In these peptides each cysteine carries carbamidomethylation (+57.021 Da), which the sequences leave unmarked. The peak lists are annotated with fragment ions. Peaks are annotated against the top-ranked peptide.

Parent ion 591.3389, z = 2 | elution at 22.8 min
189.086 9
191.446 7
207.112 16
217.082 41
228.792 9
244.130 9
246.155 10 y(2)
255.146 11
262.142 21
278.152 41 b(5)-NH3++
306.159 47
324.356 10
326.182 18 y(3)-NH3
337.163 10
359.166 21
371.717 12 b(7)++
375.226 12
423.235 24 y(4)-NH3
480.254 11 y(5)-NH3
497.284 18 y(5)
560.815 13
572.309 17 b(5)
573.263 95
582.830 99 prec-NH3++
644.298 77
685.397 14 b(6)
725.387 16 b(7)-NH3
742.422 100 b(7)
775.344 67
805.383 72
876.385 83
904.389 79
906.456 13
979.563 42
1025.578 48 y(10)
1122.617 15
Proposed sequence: RTNTVLGPPAR
Assignment confidence: high, 99%
Mass error: -3.7 ppm
Cleavages seen: 5 of 10
Protein: Dynein heavy chain (LMXM_33_3880, E9B5I1)
Residues: 2639-2649
Organism: Leishmania mexicana
Measured neutral mass: 1180.663 Da
Order not fixed by the main ion series: T2-V5, A10-R11

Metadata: Organism of origin: Leishmania mexicana MHOM/GT/2001/U1103. Sample conditions: strain: MHOM/GT/2001/U1103 Cas9 T7; material: flagellar skeletons (axonemes) of promastigotes; genotype: parental (Cas9 T7); extract: detergent- and salt-insoluble flagellar skeleton fraction. The proteins were cleaved with trypsin. The spectra come from Q Exactive, and fragmentation was by HCD.